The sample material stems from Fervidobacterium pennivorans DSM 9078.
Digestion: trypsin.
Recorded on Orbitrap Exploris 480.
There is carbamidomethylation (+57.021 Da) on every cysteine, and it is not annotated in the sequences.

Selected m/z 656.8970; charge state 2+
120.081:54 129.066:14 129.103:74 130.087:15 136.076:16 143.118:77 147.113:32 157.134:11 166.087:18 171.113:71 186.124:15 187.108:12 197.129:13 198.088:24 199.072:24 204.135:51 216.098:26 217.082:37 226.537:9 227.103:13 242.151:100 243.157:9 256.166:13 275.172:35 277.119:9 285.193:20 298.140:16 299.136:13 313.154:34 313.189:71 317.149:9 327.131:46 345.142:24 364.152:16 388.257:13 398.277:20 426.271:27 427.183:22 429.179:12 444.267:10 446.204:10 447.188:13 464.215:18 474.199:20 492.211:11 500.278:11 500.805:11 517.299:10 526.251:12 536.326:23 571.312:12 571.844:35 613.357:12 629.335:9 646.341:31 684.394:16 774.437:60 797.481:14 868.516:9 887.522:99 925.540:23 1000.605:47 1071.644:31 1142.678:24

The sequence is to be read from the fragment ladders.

With a charge of 2+, the precursor at m/z 656.8970 amounts to 1311.779 Da as a neutral molecule.

Here is the y series, read from the C-terminus and starting from water plus a proton (19.018):
y1 147.113: +128.095 = K
y2 204.135: +57.022 = G
y3 275.172: +71.037 = A
y4 388.257: +113.085 = L/I
y5 517.299: +129.042 = E
y6 646.341: +129.042 = E
y7 774.437: +128.096 = K
y8 887.522: +113.085 = L/I
y9 1000.605: +113.083 = L/I
y10 1071.644: +71.039 = A
y11 1142.678: +71.034 = A
End of the y ladder to MH+: 170.11 = maybe A + V, or G + L/I; order not shown

b ladder, starting at 1.007 for a proton, read from the N-terminus:
b2 171.113: +170.106 = maybe A + V, or G + L/I; order not shown
b3 242.151: +71.038 = A
b4 313.189: +71.038 = A
b5 426.271: +113.082 = L/I
b ion 925.540: +499.269 = a stretch that the mass alone does not identify

That gives (170.106 Da)AALLKEELAGK; these steps do not settle the rest. I and L are not distinguished.

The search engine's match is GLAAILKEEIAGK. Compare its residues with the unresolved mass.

GL accounts for the 170.106 gap (calc. 170.106).
Whole peptide: calculated 1311.776 Da, measured 1311.779.

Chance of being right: 0.99
Peak identities: 129.066 int(AG), 129.103 y1-H2O, 130.087 y1-NH3, 143.118 a2, 147.113 y1, 171.113 b2, 186.124 y2-H2O, 187.108 y2-NH3, 204.135 y2, 242.151 b3, 256.166 int(LAA), 275.172 y3, 285.193 a4, 313.189 b4, 388.257 y4, 398.277 a5, 426.271 b5, 444.267 y8++, 500.278 y5-NH3, 500.805 y9++, 517.299 y5, 536.326 y10++, 571.844 y11++, 646.341 y6, 774.437 y7, 887.522 y8, 925.540 b9, 1000.605 y9, 1071.644 y10, 1142.678 y11